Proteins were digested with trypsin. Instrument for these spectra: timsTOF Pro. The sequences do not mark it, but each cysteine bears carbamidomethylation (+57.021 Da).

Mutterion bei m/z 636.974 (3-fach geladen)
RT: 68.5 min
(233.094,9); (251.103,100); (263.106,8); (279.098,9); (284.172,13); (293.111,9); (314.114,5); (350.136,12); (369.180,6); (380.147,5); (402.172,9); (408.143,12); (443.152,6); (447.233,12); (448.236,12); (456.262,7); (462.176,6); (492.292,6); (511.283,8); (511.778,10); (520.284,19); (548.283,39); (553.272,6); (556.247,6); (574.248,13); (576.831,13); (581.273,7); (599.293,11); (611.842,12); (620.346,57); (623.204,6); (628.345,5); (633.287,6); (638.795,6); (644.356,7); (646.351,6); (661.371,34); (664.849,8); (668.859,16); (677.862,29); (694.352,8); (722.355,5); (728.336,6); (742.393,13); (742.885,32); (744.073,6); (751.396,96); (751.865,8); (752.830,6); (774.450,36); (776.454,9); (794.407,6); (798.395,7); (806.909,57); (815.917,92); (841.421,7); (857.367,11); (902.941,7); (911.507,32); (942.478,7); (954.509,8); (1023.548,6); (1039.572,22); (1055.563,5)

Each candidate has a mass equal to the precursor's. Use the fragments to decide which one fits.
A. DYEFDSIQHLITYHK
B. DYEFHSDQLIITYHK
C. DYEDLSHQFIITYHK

A, namely DYEFDSIQHLITYHK.

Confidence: confident
Ions assigned: 284.172 -> y2 | 447.233 -> y3 | 548.283 -> y4 | 661.371 -> y5 | 774.450 -> y6 | 911.507 -> y7 | 456.262 -> y7^2+ | 1039.572 -> y8 | 520.284 -> y8^2+ | 576.831 -> y9^2+ | 620.346 -> y10^2+ | 677.862 -> y11^2+ | 751.396 -> y12^2+ | 815.917 -> y13^2+ | 279.098 -> b2 | 408.143 -> b3 | 511.283 -> y8-18^2+ | 511.778 -> y8-17^2+ | 611.842 -> y10-17^2+ | 668.859 -> y11-18^2+ | 742.393 -> y12-18^2+ | 742.885 -> y12-17^2+ | 806.909 -> y13-18^2+ | 251.103 -> a2 | 380.147 -> a3 | 263.106 -> FD internal | 293.111 -> YE internal | 350.136 -> FDS internal | 492.292 -> IQHL internal